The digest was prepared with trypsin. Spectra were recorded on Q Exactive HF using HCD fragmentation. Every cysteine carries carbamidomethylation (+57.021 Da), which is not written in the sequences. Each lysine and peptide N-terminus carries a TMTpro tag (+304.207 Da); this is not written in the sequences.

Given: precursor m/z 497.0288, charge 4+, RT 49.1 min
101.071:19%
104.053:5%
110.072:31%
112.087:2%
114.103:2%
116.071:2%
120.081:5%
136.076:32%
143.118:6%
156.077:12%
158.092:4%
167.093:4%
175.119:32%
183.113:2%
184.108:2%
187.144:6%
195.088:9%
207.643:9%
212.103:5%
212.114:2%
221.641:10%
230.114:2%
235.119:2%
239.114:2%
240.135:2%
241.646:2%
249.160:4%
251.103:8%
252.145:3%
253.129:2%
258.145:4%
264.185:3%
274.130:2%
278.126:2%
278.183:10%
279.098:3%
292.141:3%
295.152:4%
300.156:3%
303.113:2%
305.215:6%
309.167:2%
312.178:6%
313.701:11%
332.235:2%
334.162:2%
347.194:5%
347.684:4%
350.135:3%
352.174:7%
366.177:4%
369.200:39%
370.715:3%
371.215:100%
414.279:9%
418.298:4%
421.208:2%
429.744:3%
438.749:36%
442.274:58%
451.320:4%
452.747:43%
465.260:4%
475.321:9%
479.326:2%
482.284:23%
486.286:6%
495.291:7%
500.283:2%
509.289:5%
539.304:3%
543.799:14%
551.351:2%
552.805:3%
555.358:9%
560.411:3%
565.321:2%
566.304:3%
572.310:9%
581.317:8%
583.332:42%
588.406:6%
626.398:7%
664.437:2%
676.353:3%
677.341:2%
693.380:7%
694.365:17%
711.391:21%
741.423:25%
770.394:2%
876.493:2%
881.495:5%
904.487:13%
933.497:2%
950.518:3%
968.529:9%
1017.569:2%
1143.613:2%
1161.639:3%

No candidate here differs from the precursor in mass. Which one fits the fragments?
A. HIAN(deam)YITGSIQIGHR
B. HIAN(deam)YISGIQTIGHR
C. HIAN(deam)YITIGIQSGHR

B = HIAN(deam)YISGIQTIGHR.

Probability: 99%
Ions assigned: 101.071 (imm. Q), 110.072 (imm. H), 112.087 (imm. R-NH3), 136.076 (imm. Y), 158.092 (y1-NH3), 167.093 (int GH-CO), 175.119 (y1), 195.088 (int GH), 212.103 (int QT-H2O), 221.641 (b1²⁺), 230.114 (int QT), 240.135 (int ISG-H2O), 241.646 (y4²⁺), 251.103 (int N(deam)Y-CO), 258.145 (int ISG), 278.183 (b2²⁺), 279.098 (int N(deam)Y), 295.152 (y2-NH3), 300.156 (int IAN(deam)), 305.215 (tag ion), 312.178 (y2), 313.701 (b3²⁺), 347.194 (y6-H2O²⁺), 347.684 (y6-NH3²⁺), 350.135 (int AN(deam)Y), 352.174 (y3-NH3), 369.200 (y3), 371.215 (b4²⁺), 414.279 (a1), 421.208 (int YISG), 442.274 (b1), 452.747 (b5²⁺), 465.260 (y4-NH3), 482.284 (y4), 500.283 (b6-H2O²⁺), 509.289 (b6²⁺), 543.799 (b7-H2O²⁺), 552.805 (b7²⁺), 555.358 (b2), 565.321 (y5-H2O), 566.304 (y5-NH3), 572.310 (b8-H2O²⁺), 581.317 (b8²⁺), 583.332 (y5), 626.398 (b3), 693.380 (y6-H2O), 694.365 (y6-NH3), 711.391 (y6), 741.423 (b4), 876.493 (a5), 881.495 (y8), 904.487 (b5), 950.518 (y9-H2O), 968.529 (y9), 1017.569 (b6), 1143.613 (b8-H2O)